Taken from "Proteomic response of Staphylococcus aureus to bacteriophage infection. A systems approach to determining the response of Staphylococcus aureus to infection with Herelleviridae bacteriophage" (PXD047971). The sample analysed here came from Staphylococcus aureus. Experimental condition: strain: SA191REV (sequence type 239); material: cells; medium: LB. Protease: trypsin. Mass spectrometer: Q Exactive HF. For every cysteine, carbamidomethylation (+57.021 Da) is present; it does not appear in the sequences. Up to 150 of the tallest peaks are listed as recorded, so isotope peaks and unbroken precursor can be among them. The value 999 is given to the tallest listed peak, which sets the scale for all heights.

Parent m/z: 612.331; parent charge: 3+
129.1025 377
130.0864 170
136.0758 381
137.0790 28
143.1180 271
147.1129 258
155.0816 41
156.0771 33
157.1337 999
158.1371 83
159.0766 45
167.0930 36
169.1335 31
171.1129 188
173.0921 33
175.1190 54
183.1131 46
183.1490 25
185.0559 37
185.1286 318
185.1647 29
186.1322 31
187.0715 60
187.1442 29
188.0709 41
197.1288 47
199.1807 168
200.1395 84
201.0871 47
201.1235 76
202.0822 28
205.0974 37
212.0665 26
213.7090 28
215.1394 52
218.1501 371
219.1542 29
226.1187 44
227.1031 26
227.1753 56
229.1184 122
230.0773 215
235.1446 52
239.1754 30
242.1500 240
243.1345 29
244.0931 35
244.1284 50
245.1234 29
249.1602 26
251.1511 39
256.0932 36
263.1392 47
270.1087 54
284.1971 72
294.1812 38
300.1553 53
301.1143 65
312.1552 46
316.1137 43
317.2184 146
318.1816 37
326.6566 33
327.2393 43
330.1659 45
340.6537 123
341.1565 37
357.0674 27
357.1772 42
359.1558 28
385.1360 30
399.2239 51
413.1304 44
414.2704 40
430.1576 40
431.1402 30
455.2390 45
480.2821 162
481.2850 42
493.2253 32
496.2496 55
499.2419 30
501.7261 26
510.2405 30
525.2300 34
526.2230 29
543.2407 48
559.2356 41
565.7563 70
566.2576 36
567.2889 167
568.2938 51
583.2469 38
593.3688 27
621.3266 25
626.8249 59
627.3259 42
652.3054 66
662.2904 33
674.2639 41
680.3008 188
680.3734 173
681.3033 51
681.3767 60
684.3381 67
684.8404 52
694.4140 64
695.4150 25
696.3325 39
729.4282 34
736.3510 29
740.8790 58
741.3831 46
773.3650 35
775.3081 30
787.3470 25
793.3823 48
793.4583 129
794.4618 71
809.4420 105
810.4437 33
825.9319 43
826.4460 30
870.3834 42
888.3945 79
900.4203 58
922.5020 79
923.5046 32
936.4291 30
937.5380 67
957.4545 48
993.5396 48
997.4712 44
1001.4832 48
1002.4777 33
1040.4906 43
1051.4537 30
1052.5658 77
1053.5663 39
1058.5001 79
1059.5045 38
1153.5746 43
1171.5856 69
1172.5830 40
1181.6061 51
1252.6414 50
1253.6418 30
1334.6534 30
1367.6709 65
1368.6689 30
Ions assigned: y1 +K (147.1129), y2 +A (218.1501), y3 +V (317.2184), y4 +Y (480.2821), y5 +I (593.3688), y6 +T (694.4140), y7 +D (809.4420), y8 +K (937.5380), y9 +D (1052.5658), y10 +E (1181.6061), y11 +A (1252.6414), y11++ (626.8249), y12 +D (1367.6709), y12++ (684.3381), y13++ +L (740.8790), y15++ +GL (825.9319), b2 +AL (185.1286), b3 +G (242.1500), y1-H2O (129.1025), y1-NH3 (130.0864), y2-H2O (200.1395), y2-NH3 (201.1235), a2 (157.1337), int. LG-CO (143.1180), int. DA-CO (159.0766), int. LG (171.1129), int. AE-CO (173.0921), int. DA (187.0715), int. TI-CO (187.1442), int. TI-H2O (197.1288), int. LL-CO (199.1807), int. AE (201.0871), int. TI (215.1394), int. LL (227.1753), int. LD (229.1184), int. YV-CO (235.1446), int. DK (244.1284), int. YV (263.1392), int. LGL (284.1971), int. LDA (300.1553), int. DTI-H2O (312.1552), int. DAE (316.1137), int. DTI (330.1659), int. DKD (359.1558), int. GLLD (399.2239), int. DAED (431.1402), imm Y (136.0758), imm Y M+1 (137.0790), a2 M+1 (158.1371), b2 M+1 (186.1322), y2 M+1 (219.1542), y4 M+1 (481.2850), y11++ M+1 (627.3259), y12++ M+1 (684.8404), y6 M+1 (695.4150), y13++ M+1 (741.3831), y7 M+1 (810.4437), y9 M+1 (1053.5663), y11 M+1 (1253.6418), y12 M+1 (1368.6689)
Hits:
1. ALGLLDAEDKDTIYVAK [0.99]
Modifications: none
Elemental formula: C82H135N19O28
Calculated mass: 1833.9724 Da
Explained intensity: 59%
From protein: Glutamine--fructose-6-phosphate aminotransferase [isomerizing] (glmS, P64227)
Organism: Staphylococcus aureus
Neutral mass: 1833.971 Da
Specificity: one end was not made by the enzyme
Stretches of unproven order: A1-L2